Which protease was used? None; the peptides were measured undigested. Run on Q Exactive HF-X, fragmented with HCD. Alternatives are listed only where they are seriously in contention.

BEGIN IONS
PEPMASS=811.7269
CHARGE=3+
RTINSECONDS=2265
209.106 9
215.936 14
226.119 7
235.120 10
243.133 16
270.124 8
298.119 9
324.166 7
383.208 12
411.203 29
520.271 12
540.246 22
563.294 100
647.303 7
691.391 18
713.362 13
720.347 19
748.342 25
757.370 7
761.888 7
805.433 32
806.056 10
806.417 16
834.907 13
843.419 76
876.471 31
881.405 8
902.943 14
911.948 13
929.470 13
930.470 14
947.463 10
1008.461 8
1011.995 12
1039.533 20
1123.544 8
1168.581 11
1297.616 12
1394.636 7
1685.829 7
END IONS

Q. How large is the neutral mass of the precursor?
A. Neutral mass: 2432.159 Da; formula: (m/z − 1.00728) × 3.

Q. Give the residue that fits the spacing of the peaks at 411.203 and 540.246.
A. Gap 129.043: glutamate (E), residue mass 129.043.

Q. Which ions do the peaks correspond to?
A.
563.294  y4
691.391  y5 +K
805.433  y6 +N
876.471  y7 +A
1039.533  y8 +Y
520.271  y8++
1168.581  y9 +E
1297.616  y10 +E
713.362  y11++ +K
1685.829  y13 +PY
843.419  y13++
911.948  y14++ +H
947.463  y15++ +A
1011.995  y16++ +E
298.119  b2 +[Gln->pyro-Glu]-QW
411.203  b3 +I
540.246  b4 +E
748.342  b6 +AH
1008.461  b8 +PY
1394.636  b11 +KEE
834.907  y13-NH3++
902.943  y14-H2O++
270.124  a2
383.208  a3
720.347  a6
806.056  precursor-NH3+++
209.106  internal AH
226.119  internal PQ
235.120  internal HP
243.133  internal IE
647.303  internal PYKEE

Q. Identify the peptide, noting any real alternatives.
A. [Gln->pyro-Glu]-QWIEAHPYKEEYANKPQRY - 99%

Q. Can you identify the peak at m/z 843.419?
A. That's y13++ at m/z 843.419, in other words the last 13 residues (PYKEEYANKPQRY), charge 2+.

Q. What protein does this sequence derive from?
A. Pupal cuticle protein Edg-78E (HERILL_LOCUS13158, A0A7R8V0P3), residues 116 to 134; number of other genes with the same peptide: 1.